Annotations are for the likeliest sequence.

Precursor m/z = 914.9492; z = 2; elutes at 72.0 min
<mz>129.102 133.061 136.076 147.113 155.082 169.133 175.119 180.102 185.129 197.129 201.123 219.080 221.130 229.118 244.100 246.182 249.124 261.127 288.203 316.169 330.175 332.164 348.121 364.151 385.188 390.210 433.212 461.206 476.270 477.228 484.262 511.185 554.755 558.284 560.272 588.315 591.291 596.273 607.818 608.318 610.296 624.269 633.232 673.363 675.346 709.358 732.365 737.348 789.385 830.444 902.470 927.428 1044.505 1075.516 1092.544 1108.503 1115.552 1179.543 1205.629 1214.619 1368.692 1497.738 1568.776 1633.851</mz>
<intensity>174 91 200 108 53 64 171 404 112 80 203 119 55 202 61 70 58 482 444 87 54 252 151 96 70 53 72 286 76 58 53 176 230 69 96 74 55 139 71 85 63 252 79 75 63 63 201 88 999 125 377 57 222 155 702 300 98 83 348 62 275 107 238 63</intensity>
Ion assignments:
175.119: y1
288.203: y2
588.315: y5
675.346: y6
732.365: y7
789.385: y8
902.470: y9
1092.544: y10
1205.629: y11
1368.692: y12
1497.738: y13
1568.776: y14
261.127: b2
332.164: b3
461.206: b4
624.269: b5
737.348: b6
927.428: b7
1075.516: y10-NH3
197.129: b2-CH4SO
560.272: b5-CH4SO
433.212: a4
596.273: a5
709.358: a6
201.123: internal DL-CO
219.080: internal M[+15.9949]A
229.118: internal DL
348.121: internal M[+15.9949]AE
364.151: internal AEY
511.185: internal M[+15.9949]AEY
136.076: Y immonium
Putative peptide: IM[+15.9949]AEYIW[+3.9949]IGGSGQDLR (90%)
Precursor error: +0.7 ppm | Bond coverage: 12 of 15 | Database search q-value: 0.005 | Measured neutral mass: 1827.884 Da | Stretches of unproven order: I1-M2, G12-D14

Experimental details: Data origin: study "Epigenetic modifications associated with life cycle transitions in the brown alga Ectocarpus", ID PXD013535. The biological source of the sample is Ectocarpus siliculosus. Conditions of this sample: strain: Ec32; material: histones from isolated nuclei; extract: acid-extracted histones, SDS-PAGE gel band, protease digest. Proteolysis: trypsin. The peptide ions were fragmented by HCD; the mass spectrometer was Q Exactive HF-X.